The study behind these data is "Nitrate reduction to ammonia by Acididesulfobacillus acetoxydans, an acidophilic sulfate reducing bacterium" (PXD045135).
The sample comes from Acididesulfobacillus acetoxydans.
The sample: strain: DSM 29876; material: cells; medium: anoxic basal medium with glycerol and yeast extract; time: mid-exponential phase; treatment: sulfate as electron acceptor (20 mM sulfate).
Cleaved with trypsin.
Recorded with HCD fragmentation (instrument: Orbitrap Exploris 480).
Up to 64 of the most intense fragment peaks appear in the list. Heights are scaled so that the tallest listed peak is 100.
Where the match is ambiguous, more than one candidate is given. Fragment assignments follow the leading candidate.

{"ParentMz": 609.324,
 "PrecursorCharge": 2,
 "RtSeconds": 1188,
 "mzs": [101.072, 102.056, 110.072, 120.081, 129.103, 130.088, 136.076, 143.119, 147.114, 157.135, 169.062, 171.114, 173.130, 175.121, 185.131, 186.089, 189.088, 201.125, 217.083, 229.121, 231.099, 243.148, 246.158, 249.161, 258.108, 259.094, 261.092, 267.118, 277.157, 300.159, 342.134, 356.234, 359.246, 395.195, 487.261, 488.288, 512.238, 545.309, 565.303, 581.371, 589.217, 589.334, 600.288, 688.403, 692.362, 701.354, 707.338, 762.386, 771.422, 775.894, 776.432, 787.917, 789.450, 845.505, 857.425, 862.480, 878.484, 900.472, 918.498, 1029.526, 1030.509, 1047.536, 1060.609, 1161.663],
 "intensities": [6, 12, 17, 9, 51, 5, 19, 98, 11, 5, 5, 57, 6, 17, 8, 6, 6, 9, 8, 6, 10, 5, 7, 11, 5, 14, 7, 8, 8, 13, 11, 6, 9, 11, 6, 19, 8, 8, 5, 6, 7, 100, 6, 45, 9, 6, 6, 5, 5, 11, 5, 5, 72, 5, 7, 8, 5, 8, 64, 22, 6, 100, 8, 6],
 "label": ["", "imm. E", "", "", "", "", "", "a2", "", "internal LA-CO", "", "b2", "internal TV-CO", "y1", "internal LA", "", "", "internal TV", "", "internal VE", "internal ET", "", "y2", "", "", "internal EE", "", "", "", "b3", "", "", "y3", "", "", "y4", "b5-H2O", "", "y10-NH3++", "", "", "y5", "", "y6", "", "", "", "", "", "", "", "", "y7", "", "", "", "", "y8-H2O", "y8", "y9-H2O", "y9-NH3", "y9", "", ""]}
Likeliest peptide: AVEETVTELAR
Confidence in the match: very strong
Matched intensity: 68%; Backbone bonds with an ion: 9 of 10; Measured neutral mass: 1216.633 Da